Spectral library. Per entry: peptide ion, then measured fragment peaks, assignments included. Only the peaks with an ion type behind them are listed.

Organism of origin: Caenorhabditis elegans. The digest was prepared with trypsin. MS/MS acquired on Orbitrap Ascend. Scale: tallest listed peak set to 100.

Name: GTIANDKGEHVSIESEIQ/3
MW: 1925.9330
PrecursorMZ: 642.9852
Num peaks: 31
130.05 71 y1-NH3
147.08 100 y1
183.11 5 int. SI-H2O
187.14 5 int. TI-CO
197.13 4 int. TI-H2O
201.12 5 int. SI
215.14 4 int. TI
243.13 5 y2-NH3
254.15 15 b3-H2O
260.16 19 y2
343.20 5 b4
512.25 6 b10++
561.78 5 b11++
572.27 4 b6
596.29 10 b12-H2O++
605.30 11 b12++
652.83 11 b13-H2O++
661.84 6 b13++
717.35 4 b14-H2O++
718.36 4 y6
726.36 32 b14++
760.87 20 b15-H2O++
769.88 18 b15++
825.39 54 b16-H2O++
834.40 97 b16++
881.93 11 b17-H2O++
886.42 4 b9
890.94 44 b17++
1023.48 5 b10
1122.55 14 b11
1209.60 5 b12
Match probability: 99%

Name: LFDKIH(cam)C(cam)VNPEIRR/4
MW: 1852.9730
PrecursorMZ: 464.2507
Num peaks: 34
120.08 27 imm F
175.12 10 y1
222.66 24 y3++
233.16 24 a2
244.13 3 b4-NH3++
261.16 3 b2
263.10 1 int. FD
308.17 1 int. IH(cam)
335.70 5 y5++
357.21 2 int. DKI
391.20 3 int. FDK
392.73 2 y6++
413.21 9 y9+++
435.98 8 y13++++
436.23 6 y13++++ M+1
442.26 4 y7++
444.30 2 y3
450.91 7 y10+++
493.61 28 y11+++
504.28 2 b4
522.27 17 y8++
531.95 84 y12+++
551.29 2 int. DKIH(cam)
580.97 100 y13+++
592.80 1 b9++
610.80 4 y9-NH3++
619.31 35 y9++
653.37 3 y5-NH3
667.35 2 y10-NH3++
670.40 3 y5
675.86 19 y10++
705.84 2 b11++
739.90 4 y11++
797.42 3 y12++
Match probability: 90%

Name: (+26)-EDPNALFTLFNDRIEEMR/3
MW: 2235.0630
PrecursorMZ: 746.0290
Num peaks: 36
120.08 6 imm F
156.07 3 b1
158.09 2 y1-NH3
175.12 9 y1
212.10 13 int. PN
243.10 32 a2
271.09 36 b2
283.14 12 int. PNA
306.16 15 y2
396.22 3 int. PNAL
417.22 4 y6++
435.20 3 y3
464.18 3 b4-H2O
482.19 5 b4
535.22 3 b5-H2O
553.23 8 b5
605.29 2 y9++
605.79 3 y9++ M+1
656.00 22 y16+++
656.33 31 y16+++ M+1
661.83 3 y10++
703.35 5 y11-H2O++
712.35 16 y11++
785.89 38 y12++
786.39 44 y12++ M+1
833.43 3 y6
842.43 25 y13++
842.93 34 y13++ M+1
877.95 21 y14++
926.46 2 y15-NH3++
934.97 11 y15++
974.98 7 y16-NH3++
975.49 10 y16-NH3++ M+1
983.50 75 y16++
984.00 100 y16++ M+1
1192.54 2 y9-NH3
Match probability: 90%